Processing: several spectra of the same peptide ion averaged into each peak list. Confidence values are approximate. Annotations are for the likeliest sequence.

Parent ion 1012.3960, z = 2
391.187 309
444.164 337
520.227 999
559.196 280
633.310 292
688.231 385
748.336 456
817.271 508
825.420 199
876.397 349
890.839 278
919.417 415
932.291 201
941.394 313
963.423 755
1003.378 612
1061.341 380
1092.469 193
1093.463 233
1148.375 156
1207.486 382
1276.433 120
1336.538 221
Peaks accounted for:
y3 391.187
y4 520.227
y5 633.310
y6 748.336
y7 876.397
y8 963.423
y9 1092.469
y10 1207.486
y11 1336.538
y15^2+ 890.839
b5 444.164
b6 559.196
b7 688.231
b8 817.271
b9 932.291
b10 1061.341
b11 1148.375
b12 1276.433
p-H2O^2+ 1003.378
y9 iso1 1093.463
Rank 1: DGAAEDEEDESQDIEESR 0.99
Intensity explained: 89%
Backbone bonds with an ion: 12 of 17
Order not shown by the fragments: D1-A3, A4-E5, E16-R18

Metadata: Sample origin: Zea mays. Acquired with CID fragmentation.